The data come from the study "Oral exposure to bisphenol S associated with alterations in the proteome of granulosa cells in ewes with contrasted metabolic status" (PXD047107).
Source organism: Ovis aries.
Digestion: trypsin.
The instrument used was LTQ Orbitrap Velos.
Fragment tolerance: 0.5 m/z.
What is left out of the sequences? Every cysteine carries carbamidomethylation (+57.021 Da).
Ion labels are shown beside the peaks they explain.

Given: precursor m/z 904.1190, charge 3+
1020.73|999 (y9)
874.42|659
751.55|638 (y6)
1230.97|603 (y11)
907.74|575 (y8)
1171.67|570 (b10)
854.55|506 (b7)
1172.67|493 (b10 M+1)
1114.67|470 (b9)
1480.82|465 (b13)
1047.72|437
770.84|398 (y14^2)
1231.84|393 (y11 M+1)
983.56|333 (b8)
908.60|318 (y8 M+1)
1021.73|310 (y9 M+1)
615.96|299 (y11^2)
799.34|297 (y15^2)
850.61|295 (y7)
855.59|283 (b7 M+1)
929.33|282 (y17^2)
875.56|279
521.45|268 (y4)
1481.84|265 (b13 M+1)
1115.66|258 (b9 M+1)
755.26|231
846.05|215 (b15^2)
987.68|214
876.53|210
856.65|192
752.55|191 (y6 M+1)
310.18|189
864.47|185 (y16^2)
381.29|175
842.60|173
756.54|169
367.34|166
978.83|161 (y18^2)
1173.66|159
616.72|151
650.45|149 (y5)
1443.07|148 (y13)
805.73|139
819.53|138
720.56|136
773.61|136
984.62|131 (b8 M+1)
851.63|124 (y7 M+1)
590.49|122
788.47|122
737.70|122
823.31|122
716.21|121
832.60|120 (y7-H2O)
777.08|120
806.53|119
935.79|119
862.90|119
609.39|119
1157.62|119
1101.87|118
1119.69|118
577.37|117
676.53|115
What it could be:
1) SSWWAHVEMGPPDPILGVTEAFKR, probability 0.99
Modified residues: none; Theoretical neutral mass: 2709.3373 Da; Precursor mass error: -0.8 ppm; Bonds covered: 13 of 23; From protein: Glutamic-oxaloacetic transaminase 2 (GOT2, A0AC11BLC2); Location: 30-53; Species: Ovis aries; Specificity: one end was not made by the enzyme; Order not fixed by the main ion series: S1-H6, P12-D13, P14-I15, A21-R24